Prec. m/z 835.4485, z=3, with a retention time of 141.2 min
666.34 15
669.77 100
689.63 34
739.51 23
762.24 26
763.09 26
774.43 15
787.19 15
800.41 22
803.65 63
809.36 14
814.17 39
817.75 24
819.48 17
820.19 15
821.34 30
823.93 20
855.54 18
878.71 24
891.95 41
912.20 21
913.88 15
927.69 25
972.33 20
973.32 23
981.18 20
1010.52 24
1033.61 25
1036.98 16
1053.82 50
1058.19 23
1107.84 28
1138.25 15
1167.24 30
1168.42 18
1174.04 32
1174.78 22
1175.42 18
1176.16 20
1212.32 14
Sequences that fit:
1. (+229.16)-C(+57.02)FEISDADTK(+229.16)EVFAGK(+229.16) (90%)
PTMs: a TMT 6/10/11-plex tag on the N-terminus, carbamidomethylation on C1, a TMT 6/10/11-plex tag on K10 and a TMT 6/10/11-plex tag on K16; Calculated monoisotopic mass: 2503.3237 Da; Mass error: -0.0 ppm; Matched intensity: 19%; Bond coverage: 6 of 15; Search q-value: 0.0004; Protein match: Serine/threonine-protein kinase PLK1 (PLK1, P53350); Location: 67-82; Taxon: Homo sapiens; Measured neutral mass: 2503.324 Da; Stretches of unproven order: F2-E3, I4-S5, D6-D8, T9-V12, F13-A14, G15-K16
Ion assignments:
b3: 666.34
y8(2+): 669.77
y11(2+): 820.19
b12(2+): 927.69
b14(2+): 1036.98
y15(2+): 1058.19

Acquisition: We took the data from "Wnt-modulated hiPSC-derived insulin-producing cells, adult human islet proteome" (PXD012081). Organism: Homo sapiens. Sample conditions: run type: fraction series; material: hiPSC-derived pancreatic endocrine cells and adult pancreatic islets (mixed in TMT pool); extract: basic pH reversed-phase peptide fraction. The enzyme used for digestion was trypsin. For these measurements the instrument was Orbitrap Fusion and fragmentation was done by CID. Fragments were measured at unit resolution, so match them within 0.5 m/z.